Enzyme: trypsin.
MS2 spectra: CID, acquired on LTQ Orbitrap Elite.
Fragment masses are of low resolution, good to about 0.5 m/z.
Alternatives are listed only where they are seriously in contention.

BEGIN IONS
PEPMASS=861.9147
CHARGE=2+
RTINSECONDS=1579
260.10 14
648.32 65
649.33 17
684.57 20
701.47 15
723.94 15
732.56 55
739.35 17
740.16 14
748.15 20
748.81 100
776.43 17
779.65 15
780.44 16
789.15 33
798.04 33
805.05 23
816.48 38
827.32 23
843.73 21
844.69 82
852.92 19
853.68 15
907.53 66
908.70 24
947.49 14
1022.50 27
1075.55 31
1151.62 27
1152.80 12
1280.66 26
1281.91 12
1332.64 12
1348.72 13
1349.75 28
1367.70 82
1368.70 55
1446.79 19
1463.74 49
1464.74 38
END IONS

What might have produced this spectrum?
NLKSEEDMKGSEDLK
Match confidence: 99%
Runners-up: none

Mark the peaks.
648.32  y6
776.43  y7
907.53  y8
1022.50  y9
1151.62  y10
1280.66  y11
1367.70  y12
684.57  y12++
748.81  y13++
805.05  y14++
701.47  b6
816.48  b7
947.49  b8
1075.55  b9
1348.72  b12
1463.74  b13
732.56  b13++
789.15  b14++
1349.75  y12-H2O
852.92  precursor-H2O++
649.33  y6 isotope
908.70  y8 isotope
1152.80  y10 isotope
1368.70  y12 isotope
1464.74  b13 isotope

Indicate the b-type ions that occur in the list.
b6, b7, b8, b9, b12, b13 and b14.

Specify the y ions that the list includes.
y6, y7, y8, y9, y10, y11, y12, y13 and y14.